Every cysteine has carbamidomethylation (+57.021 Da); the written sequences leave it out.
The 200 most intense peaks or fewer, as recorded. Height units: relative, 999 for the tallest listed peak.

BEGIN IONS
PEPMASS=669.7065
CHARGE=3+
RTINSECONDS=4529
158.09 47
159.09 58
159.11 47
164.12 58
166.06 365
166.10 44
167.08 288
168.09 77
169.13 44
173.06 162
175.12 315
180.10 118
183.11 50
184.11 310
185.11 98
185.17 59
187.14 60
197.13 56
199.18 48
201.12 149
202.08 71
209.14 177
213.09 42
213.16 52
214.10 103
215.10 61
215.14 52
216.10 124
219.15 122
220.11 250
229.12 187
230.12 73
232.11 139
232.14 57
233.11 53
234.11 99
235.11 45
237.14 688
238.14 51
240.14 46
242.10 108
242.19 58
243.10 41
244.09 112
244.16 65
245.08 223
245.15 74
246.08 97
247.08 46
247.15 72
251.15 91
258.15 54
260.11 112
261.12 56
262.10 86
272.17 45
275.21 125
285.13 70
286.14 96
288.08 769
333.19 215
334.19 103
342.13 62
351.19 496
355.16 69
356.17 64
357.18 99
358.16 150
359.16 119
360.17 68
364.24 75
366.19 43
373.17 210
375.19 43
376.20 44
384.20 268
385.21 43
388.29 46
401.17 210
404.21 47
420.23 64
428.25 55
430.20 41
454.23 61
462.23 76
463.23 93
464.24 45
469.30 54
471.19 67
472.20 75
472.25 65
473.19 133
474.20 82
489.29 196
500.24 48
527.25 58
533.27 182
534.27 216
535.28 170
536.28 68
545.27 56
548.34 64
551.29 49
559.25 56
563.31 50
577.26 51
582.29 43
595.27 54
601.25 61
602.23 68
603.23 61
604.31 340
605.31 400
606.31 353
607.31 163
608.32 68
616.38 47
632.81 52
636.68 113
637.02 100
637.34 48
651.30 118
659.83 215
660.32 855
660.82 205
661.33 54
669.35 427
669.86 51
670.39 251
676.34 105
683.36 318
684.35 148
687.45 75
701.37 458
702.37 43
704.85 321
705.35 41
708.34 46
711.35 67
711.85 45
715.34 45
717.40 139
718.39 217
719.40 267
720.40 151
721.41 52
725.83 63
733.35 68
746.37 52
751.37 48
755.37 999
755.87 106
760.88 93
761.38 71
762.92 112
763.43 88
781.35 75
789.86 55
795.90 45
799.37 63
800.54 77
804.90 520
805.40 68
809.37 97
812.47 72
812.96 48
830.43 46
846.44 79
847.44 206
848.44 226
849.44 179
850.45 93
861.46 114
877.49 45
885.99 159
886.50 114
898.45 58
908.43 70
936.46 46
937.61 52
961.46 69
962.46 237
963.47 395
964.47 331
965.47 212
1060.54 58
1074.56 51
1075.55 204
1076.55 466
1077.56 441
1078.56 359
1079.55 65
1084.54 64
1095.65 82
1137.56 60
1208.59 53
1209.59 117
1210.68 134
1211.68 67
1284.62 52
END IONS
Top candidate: VHFVSNIDGTHLAEVLKK
Probability: 0.90
Modified residues: none | Calculated monoisotopic mass: 2006.0949 Da | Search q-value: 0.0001 | Source protein: Glucose-6-phosphate isomerase (778462, Q2F5I6) | Position in protein: 184-201 | Species: Bombyx mori | Residues the ladder does not order: G9-T10, A13-E14
Explained peaks:
- a2, 209.14
- b2, 237.14
- b2 isotope, 238.14
- y2, 275.21
- b3-H2O, 366.19
- b3, 384.20
- b3 isotope, 385.21
- y3, 388.29
- y8^2+, 469.30
- b10-NH3^2+, 527.25
- y10^2+, 548.34
- b11^2+, 604.31
- y17^3+, 636.68
- y17^3+ isotope, 637.02
- b6, 684.35
- y6, 687.45
- y13^2+, 719.40
- b14^2+, 760.88
- b14^2+ isotope, 761.38
- y14^2+, 762.92
- y14^2+ isotope, 763.43
- y7, 800.54
- y15^2+, 812.47
- y16-NH3^2+, 877.49
- y16^2+, 885.99
- y16^2+ isotope, 886.50
- y10, 1095.65
- y11, 1210.68
- y11 isotope, 1211.68

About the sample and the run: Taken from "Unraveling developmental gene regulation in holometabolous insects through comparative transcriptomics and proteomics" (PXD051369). The analysed material came from Bombyx mori. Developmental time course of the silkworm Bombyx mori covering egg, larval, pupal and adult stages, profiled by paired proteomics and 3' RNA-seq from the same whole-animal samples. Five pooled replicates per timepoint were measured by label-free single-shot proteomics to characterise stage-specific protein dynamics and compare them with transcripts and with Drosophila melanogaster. Sample conditions: material: whole animal; time: pupa, day 3 post-pupation; stage: pupa. The digesting enzyme was trypsin. Run on Orbitrap Exploris 480, fragmented with HCD.